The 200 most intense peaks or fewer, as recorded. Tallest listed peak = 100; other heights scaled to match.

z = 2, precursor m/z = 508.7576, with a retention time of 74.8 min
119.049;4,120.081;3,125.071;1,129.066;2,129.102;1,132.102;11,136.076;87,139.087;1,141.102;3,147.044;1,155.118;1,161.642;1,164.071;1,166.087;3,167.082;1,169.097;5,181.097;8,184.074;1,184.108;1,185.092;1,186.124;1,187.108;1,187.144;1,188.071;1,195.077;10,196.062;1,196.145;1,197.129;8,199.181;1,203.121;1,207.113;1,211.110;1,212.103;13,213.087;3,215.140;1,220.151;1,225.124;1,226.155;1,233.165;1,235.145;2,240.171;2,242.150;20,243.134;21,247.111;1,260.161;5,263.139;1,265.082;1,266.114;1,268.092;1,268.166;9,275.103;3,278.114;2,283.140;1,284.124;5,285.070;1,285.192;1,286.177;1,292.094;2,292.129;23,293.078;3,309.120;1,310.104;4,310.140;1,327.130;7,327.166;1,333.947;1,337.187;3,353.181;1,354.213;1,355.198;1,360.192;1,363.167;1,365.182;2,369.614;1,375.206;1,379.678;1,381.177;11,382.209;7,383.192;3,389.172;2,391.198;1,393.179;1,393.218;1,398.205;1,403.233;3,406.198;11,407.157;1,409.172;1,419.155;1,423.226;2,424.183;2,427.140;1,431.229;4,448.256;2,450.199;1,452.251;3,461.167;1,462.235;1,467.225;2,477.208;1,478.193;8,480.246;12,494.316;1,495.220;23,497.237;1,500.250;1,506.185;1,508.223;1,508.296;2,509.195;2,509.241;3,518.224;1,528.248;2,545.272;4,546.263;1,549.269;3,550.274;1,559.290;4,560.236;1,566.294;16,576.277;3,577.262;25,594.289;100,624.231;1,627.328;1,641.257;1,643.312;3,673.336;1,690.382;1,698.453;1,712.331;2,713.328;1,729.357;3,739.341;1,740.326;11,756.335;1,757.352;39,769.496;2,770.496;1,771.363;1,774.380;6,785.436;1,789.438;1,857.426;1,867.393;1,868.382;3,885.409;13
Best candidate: NPDPAVYQL, confident, 99%
Modified residues: none | Mass error: +3.1 ppm | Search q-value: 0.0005 | Neutral mass: 1015.501 Da | Order taken from the database: N1-P2
Explained peaks:
m/z 132.102: y1
m/z 136.076: immonium Y
m/z 141.102: int PA-CO
m/z 169.097: int PA
m/z 184.108: a2
m/z 185.092: int PD-CO
m/z 195.077: b2-NH3
m/z 212.103: b2
m/z 213.087: int PD
m/z 235.145: int VY-CO
m/z 242.150: y2-H2O
m/z 243.134: y2-NH3
m/z 260.161: y2
m/z 263.139: int VY
m/z 268.166: int PAV
m/z 284.124: int DPA
m/z 292.129: int YQ
m/z 309.120: b3-H2O
m/z 310.104: b3-NH3
m/z 310.140: int PDP
m/z 327.130: b3
m/z 381.177: int PDPA
m/z 383.192: int DPAV
m/z 391.198: int VYQ
m/z 406.198: y3-NH3
m/z 407.157: b4-NH3
m/z 423.226: y3
m/z 424.183: b4
m/z 431.229: int PAVY
m/z 462.235: int AVYQ
m/z 467.225: a5
m/z 477.208: b5-H2O
m/z 478.193: b5-NH3
m/z 480.246: int PDPAV
m/z 495.220: b5
m/z 559.290: int PAVYQ
m/z 566.294: a6
m/z 576.277: b6-H2O
m/z 577.262: b6-NH3
m/z 594.289: b6
m/z 643.312: int PDPAVY
m/z 690.382: y6
m/z 729.357: a7
m/z 739.341: b7-H2O
m/z 740.326: b7-NH3
m/z 757.352: b7
m/z 867.393: b8-H2O
m/z 868.382: b8-NH3
m/z 885.409: b8

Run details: The sample was obtained from Homo sapiens. Sample conditions: material: primary tumor tissue (rectum); clinical group: rectum adenocarcinoma; extract: HLA class I peptides (W6/32 immunoprecipitation). Digestion protocol: none (no protease). Mass spectrometer used: Orbitrap Ascend.